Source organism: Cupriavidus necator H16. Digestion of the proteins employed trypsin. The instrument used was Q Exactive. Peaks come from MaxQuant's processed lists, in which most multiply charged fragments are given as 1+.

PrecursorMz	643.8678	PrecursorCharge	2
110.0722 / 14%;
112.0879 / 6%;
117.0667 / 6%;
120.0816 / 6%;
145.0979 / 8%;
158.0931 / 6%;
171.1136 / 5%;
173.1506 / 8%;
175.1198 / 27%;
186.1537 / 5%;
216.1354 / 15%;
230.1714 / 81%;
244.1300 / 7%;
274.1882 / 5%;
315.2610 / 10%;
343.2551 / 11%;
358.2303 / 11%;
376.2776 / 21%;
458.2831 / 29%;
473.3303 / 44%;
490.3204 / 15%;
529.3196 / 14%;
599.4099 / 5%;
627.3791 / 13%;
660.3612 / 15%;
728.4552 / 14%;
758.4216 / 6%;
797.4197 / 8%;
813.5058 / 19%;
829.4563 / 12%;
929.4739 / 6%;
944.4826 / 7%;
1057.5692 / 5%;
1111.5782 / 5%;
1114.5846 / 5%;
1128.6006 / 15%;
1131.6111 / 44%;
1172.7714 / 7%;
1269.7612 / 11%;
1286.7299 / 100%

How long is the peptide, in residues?
Length: 7 residues.

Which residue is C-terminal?
K, lysine.

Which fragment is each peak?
{"y1 +K(tmt)": 376.2776, "y2 +N": 490.3204, "y3 +H": 627.3791, "y4 +M": 758.4216, "y5 +A": 829.4563, "y6 +D": 944.4826, "b1 +(tmt)-L": 343.2551, "b2 +D": 458.2831, "b3 +A": 529.3196, "b4 +M": 660.3612, "b5 +H": 797.4197, "a1": 315.2610, "precursor": 1286.7299, "Imm-H": 110.0722, "whole tag": 230.1714}

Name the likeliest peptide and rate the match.
(tmt)-LDAMHNK(tmt) [0.99]

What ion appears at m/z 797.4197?
m/z 797.4197 is identified as b5, representing the first 5 residues (LDAMH), charge 1+.